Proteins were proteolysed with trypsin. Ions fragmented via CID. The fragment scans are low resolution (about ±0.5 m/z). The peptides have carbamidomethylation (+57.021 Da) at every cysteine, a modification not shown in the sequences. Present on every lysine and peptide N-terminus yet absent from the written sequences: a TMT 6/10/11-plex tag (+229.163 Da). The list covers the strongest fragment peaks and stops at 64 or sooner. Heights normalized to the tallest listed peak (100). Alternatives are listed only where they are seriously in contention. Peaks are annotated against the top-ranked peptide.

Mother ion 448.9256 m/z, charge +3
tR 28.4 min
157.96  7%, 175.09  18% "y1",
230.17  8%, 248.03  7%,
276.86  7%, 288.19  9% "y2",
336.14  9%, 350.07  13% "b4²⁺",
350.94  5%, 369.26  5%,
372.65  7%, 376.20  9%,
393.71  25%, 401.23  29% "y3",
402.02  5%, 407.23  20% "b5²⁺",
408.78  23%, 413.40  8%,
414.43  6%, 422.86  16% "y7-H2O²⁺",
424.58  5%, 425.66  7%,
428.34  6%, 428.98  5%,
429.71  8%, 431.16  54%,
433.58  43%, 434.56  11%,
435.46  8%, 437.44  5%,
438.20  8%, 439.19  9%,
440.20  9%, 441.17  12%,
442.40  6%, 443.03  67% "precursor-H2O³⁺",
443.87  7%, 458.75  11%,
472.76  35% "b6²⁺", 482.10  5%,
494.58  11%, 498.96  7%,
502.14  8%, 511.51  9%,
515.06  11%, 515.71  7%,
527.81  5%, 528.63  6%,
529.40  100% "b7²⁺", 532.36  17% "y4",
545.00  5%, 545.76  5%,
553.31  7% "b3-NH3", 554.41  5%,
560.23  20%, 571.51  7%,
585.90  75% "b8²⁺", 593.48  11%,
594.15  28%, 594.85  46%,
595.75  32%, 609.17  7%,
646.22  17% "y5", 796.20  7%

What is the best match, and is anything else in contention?
RPSENMLIR
Estimated confidence: very strong, 98%

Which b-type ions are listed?
b4, b5, b6, b7 and b8.

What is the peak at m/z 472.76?
Peak at m/z 472.76, assigned b6²⁺: the first 6 residues (RPSENM), charge 2+.

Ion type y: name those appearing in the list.
y1, y2, y3, y4 and y5.